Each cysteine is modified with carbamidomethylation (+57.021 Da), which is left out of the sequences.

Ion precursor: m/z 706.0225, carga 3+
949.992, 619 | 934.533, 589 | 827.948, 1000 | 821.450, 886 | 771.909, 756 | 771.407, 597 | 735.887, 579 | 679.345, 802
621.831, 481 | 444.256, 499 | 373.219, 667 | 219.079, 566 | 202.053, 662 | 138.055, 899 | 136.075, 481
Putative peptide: AM[+15.9949]ENLAIDGGGHLTYLAPTR (99%)
Molecular formula: C91H146N26O30S; Monoisotopic mass: 2115.0419 Da; Error: +1.8 ppm; Backbone bonds with an ion: 10 of 19
Annotated peaks: 827.948 -> y16^2+; 821.450 -> y7; 679.345 -> y13^2+; 771.909 -> y15^2+ iso1; 373.219 -> y3; 771.407 -> y15^2+; 934.533 -> y8; 735.887 -> y14^2+; 219.079 -> b2; 444.256 -> y4; 621.831 -> y12^2+; 136.075 -> imm(Y)

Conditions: Peptides were produced with trypsin as the protease. Acquired on Orbitrap Astral.